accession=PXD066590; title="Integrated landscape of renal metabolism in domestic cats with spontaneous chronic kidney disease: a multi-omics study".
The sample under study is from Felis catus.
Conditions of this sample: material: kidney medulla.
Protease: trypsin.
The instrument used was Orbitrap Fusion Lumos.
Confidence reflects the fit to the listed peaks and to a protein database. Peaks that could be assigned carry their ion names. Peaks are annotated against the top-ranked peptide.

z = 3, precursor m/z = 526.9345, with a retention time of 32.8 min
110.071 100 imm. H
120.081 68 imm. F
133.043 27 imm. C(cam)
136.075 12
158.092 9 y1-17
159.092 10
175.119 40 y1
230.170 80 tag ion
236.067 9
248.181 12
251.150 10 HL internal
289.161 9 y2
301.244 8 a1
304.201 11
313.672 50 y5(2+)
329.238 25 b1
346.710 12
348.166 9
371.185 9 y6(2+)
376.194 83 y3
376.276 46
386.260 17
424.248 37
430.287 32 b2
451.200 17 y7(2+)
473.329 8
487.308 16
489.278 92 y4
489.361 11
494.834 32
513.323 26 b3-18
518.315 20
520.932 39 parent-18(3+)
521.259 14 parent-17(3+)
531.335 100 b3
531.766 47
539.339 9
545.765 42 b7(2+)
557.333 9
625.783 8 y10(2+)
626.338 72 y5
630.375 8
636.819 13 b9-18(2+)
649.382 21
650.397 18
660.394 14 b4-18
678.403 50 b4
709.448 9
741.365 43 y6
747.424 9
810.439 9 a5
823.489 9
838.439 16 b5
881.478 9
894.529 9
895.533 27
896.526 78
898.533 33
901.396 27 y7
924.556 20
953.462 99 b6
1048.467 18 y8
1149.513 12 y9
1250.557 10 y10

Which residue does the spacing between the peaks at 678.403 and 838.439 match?
Measured gap 160.036 versus residue mass 160.031: a match to cysteine (C) with carbamidomethylation.

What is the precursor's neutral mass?
M = (m/z − 1.00728) × 3 = 1577.782 Da.

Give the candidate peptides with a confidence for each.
{"[+229.1629]-VTTFC[+57.0215]DHLSNR": "99%"}